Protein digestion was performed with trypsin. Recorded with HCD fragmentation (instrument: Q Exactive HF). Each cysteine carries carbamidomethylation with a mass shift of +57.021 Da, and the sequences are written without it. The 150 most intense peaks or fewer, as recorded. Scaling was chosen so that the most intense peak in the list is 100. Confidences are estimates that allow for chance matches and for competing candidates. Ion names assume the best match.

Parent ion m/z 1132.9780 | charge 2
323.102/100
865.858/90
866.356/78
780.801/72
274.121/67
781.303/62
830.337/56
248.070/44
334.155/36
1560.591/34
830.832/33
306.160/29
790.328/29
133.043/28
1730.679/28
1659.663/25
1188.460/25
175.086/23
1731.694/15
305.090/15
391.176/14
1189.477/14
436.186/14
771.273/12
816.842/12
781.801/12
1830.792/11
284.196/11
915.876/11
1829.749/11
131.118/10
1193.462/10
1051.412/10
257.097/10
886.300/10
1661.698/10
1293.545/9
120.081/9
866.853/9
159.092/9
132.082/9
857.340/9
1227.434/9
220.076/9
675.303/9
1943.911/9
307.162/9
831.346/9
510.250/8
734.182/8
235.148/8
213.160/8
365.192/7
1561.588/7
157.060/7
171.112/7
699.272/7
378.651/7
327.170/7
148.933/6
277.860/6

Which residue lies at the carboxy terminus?
Residue: glycine (G).

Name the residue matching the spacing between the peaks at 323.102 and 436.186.
Taking the difference yields 113.084, in agreement with leucine or isoleucine (L/I), residue mass 113.084.

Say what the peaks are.
120.081 imm(F) | 133.043 imm(C(cam)) | 159.092 imm(W) | 171.112 int VA | 213.160 int VI | 220.076 int CS-CO | 248.070 int CS | 274.121 int IC | 284.196 int AVI | 305.090 y3-H2O | 306.160 a2 | 307.162 a2 iso1 | 323.102 y3 | 334.155 b2 | 391.176 b3 | 436.186 y4 | 675.303 b5 | 780.801 b12²⁺ | 781.303 b12²⁺ iso1 | 781.801 b12²⁺ iso2 | 790.328 b6 | 830.337 b13²⁺ | 830.832 b13²⁺ iso1 | 857.340 b14-NH3²⁺ | 865.858 b14²⁺ | 866.356 b14²⁺ iso1 | 866.853 b14²⁺ iso2 | 1051.412 b8 | 1188.460 b9 | 1560.591 b12 | 1561.588 b12 iso1 | 1659.663 b13 | 1730.679 b14 | 1731.694 b14 iso1 | 1829.749 b15

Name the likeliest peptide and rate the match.
FWGFHDCTHQEDVAVICSG (99%)